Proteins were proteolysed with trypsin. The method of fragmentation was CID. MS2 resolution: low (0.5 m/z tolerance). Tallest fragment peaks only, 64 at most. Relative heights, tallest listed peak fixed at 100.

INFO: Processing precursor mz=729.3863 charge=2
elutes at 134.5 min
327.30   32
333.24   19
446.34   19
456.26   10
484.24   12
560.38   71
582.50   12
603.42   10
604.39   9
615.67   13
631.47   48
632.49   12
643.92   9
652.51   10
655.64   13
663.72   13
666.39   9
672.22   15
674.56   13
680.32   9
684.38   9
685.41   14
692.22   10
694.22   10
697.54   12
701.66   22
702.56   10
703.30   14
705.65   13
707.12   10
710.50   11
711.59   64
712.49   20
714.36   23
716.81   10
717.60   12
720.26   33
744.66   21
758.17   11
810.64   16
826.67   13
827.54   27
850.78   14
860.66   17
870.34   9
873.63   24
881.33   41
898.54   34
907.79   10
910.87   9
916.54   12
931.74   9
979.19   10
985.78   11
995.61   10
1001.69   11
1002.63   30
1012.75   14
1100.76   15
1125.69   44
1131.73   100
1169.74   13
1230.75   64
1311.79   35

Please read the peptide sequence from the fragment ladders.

Neutral precursor mass: 1456.758 Da, from m/z 729.3863 at charge 2+.

y ladder (C-terminus first), start = water + proton (19.018):
y2 333.24: +314.22 = a gap (could be K/Q + W, in either order)
y3 446.34: +113.10 = L/I
y4 560.38: +114.04 = N
y5 631.47: +71.09 = A
y6 744.66: +113.19 = L/I
y7 873.63: +128.97 = E
y8 1002.63: +129.00 = E
y9 1131.73: +129.10 = E
y10 1230.75: +99.02 = V
MH+ exceeds the last y ion by 227.02, corresponding to a gap (could be A + R, or K/Q + V, or L/I + N, in either order)

The b-ion series, read from the N-terminus, with a start of 1.007 (one proton):
b? 327.30: +326.29 = possibly Y + Y
b? 456.26: +128.96 = E
b? 714.36: +258.10 = possibly E + E
b? 827.54: +113.18 = L/I
b? 898.54: +71.00 = A
b? 1125.69: +227.15 = a gap (could be A + R, or K/Q + V, or L/I + N, in either order)
b? 1311.79: +186.10 = W
(MH+ - H2O) less the final b ion: 127.96 = K/Q

Partial sequence: [227.02 Da]VEEELANLW(K/Q). Leu and Ile weigh the same, so both are written L.

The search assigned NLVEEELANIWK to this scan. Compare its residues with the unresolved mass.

227.02: NL, 227.127 by calculation
Calculated mass 1456.756 Da; observed 1456.758 Da.

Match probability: 99%
Fragment assignments: 1131.73 [y9]; 560.38 [y4]; 1230.75 [y10]; 631.47 [y5]; 1125.69 [b10]; 1311.79 [b11]; 898.54 [b8]; 720.26 [precursor-H2O++]; 327.30 [b3]; 1002.63 [y8]; 827.54 [b7]; 873.63 [y7]; 714.36 [b6]; 744.66 [y6]; 446.34 [y3]; 333.24 [y2]; 632.49 [y5 M+1]; 995.61 [b9-NH3]; 456.26 [b4]